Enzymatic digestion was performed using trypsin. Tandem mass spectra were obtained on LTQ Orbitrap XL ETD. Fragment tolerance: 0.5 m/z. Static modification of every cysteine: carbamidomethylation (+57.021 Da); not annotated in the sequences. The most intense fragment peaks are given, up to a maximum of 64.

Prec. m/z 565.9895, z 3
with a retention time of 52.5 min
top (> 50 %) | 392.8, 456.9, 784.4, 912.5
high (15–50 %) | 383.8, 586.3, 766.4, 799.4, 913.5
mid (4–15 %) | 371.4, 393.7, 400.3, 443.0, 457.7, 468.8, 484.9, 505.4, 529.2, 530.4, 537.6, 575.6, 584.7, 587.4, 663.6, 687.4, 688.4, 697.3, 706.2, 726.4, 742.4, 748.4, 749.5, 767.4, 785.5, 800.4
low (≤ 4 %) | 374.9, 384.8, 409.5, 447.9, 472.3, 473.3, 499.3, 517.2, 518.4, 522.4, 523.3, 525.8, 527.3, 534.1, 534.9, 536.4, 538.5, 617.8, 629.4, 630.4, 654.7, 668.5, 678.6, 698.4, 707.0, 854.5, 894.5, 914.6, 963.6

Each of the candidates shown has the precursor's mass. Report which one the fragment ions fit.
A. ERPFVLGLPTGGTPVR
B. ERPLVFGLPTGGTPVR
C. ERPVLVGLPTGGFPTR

A, peptide ERPFVLGLPTGGTPVR. Totals of matched b and y ions: 18 for A, 16 for B and 3 for C.

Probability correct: 0.99
Ions assigned: 456.9 = b8 2+; 392.8 = y8 2+; 784.4 = y8; 912.5 = b8; 383.8 = y8-H2O 2+; 913.5 = b8 13C; 766.4 = y8-H2O; 799.4 = b7; 586.3 = y6; 785.5 = y8 13C; 529.2 = y5; 800.4 = b7 13C; 767.4 = y8-H2O 13C; 687.4 = y7; 400.3 = b7 2+; 742.4 = b6; 530.4 = y5 13C; 587.4 = y6 13C; 688.4 = y7 13C; 629.4 = b5; 472.3 = y4; 894.5 = b8-H2O